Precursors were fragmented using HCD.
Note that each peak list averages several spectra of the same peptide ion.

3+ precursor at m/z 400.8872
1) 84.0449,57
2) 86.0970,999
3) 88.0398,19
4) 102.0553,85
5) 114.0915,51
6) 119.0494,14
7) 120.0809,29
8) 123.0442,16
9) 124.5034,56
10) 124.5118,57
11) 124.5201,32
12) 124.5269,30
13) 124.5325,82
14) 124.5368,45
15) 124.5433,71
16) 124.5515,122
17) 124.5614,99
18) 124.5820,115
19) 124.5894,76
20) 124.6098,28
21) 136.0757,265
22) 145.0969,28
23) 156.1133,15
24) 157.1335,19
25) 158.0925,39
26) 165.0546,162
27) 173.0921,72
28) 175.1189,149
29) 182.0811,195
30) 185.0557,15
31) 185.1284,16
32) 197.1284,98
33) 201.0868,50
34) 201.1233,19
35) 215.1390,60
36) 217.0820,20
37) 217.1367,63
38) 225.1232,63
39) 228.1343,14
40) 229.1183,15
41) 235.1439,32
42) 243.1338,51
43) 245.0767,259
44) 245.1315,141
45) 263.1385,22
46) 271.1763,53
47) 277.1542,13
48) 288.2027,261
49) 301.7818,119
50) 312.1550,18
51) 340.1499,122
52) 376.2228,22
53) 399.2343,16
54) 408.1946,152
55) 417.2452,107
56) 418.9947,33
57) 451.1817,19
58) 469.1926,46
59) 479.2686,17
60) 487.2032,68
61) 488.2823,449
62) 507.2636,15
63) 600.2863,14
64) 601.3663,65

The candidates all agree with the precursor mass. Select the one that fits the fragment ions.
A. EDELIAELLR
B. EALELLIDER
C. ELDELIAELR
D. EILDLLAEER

ELDELIAELR, labeled C. The b and y ion matches total 6 for A, 2 for B, 8 for C and 2 for D.

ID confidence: very strong, 99%
Annotation: imm. E-H2O at 84.04, imm. L/I at 86.10, imm. D at 88.04, a1+ at 102.06, IA-CO internal at 157.13, y1-NH3+ at 158.09, AE-CO internal at 173.09, y1+ at 175.12, IA internal at 185.13, AE internal at 201.09, LD-CO internal at 201.12, a2+ at 215.14, DE-CO internal at 217.08, b2-H2O+ at 225.12, LD internal at 229.12, b2+ at 243.13, DE internal at 245.08, y2-NH3+ at 271.18, y2+ at 288.20, b3-H2O+ at 340.15, y3-H2O+ at 399.23, y3+ at 417.25, b4-H2O+ at 469.19, b4+ at 487.20, y4+ at 488.28, b5+ at 600.29, y5+ at 601.37